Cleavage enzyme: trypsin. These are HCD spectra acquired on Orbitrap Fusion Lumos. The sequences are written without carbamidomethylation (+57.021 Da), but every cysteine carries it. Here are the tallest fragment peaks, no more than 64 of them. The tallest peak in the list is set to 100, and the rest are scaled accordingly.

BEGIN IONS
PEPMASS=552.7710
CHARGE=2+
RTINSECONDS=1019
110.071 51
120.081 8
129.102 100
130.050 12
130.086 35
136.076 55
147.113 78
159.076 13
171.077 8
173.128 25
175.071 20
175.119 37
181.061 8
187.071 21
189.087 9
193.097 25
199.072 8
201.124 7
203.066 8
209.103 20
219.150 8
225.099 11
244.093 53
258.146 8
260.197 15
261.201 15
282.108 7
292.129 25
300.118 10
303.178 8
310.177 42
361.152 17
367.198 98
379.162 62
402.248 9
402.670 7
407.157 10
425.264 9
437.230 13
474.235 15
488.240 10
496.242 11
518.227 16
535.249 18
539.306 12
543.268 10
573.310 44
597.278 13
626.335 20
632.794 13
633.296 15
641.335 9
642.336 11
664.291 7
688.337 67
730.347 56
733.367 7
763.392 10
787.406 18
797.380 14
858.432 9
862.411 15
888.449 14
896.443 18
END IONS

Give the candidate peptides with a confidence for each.
* ESTVDGNVQR | probable, 90%

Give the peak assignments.
- y1, 175.119
- y2, 303.178
- y3, 402.248
- y5, 573.310
- y6, 688.337
- y7, 787.406
- y8, 888.449
- b2-H2O, 199.072
- b3-H2O, 300.118
- a2, 189.087

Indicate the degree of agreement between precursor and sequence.
Calculation gives m/z 552.7676, hence an error of +6.1 ppm.